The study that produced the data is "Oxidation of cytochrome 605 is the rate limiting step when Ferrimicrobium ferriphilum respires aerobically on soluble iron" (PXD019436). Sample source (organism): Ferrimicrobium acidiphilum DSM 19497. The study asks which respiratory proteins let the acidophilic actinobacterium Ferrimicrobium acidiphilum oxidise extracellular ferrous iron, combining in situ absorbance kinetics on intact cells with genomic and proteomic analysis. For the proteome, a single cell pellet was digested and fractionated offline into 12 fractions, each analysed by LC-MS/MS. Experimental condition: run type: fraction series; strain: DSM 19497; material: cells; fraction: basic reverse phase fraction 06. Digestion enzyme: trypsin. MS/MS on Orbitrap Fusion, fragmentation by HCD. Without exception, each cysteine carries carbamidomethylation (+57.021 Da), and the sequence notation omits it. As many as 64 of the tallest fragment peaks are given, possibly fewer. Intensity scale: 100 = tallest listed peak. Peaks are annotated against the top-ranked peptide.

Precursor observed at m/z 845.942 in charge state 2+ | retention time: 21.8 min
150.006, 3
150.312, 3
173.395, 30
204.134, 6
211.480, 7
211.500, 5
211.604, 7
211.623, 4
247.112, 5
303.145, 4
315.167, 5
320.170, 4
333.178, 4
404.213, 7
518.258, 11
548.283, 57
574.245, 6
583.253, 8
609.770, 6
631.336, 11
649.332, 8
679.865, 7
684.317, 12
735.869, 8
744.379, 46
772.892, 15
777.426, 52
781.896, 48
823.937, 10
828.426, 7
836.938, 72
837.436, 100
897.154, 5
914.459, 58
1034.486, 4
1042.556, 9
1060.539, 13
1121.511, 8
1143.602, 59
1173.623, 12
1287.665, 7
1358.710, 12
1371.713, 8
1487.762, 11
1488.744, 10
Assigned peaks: {"204.13": "y(2) +GK", "333.18": "y(3) +E", "404.21": "y(4) +A", "518.26": "y(5) +N", "631.34": "y(6) +I", "914.46": "y(9) +PGE", "1042.56": "y(10) +K", "1143.60": "y(11) +T", "1371.71": "y(13) +LD", "320.17": "b(2) +YR", "548.28": "b(4) +LD", "649.33": "b(5) +T", "777.43": "b(6) +K", "1060.54": "b(9) +PGE", "1173.62": "b(10) +I", "1287.67": "b(11) +N", "1358.71": "b(12) +A", "679.87": "b(12)++", "1487.76": "b(13) +E", "744.38": "b(13)++", "772.89": "b(14)++ +G", "315.17": "y(3)-H2O", "303.15": "b(2)-NH3", "735.87": "b(13)-NH3++", "836.94": "parent-H2O++", "837.44": "parent-NH3++"}
Ranking:
#1 YRLDTKPGEINAEGK (confidence 0.99)
Mods: none | Molecular formula: C73H119N21O25 | Calculated mass: 1689.8686 Da | Matched intensity: 76% | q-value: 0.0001 | Species: Ferrimicrobium acidiphilum | Neutral mass: 1689.869 Da | Residues the ladder does not order: Y1-R2, L3-D4, P7-E9